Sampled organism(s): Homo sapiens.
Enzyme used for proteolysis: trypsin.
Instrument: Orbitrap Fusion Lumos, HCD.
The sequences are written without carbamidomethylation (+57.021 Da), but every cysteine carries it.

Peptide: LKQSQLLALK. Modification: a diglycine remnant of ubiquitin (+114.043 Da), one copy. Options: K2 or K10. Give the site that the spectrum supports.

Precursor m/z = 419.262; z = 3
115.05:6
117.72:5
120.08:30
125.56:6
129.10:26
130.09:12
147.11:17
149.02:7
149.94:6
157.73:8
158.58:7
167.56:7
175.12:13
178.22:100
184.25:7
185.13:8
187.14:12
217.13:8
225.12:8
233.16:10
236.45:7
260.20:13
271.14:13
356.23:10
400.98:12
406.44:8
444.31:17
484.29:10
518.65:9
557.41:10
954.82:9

The fragment evidence, y1 at 147.11, y2 at 260.20 and y4 at 444.31, agrees with K2 but not with K10. So it is K2: LK(+114.04)QSQLLALK.

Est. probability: 0.99
Fragment ions: 129.10 y1-H2O, 130.09 y1-NH3, 147.11 y1, 260.20 y2, 356.23 b2, 444.31 y4, 484.29 b3, 557.41 y5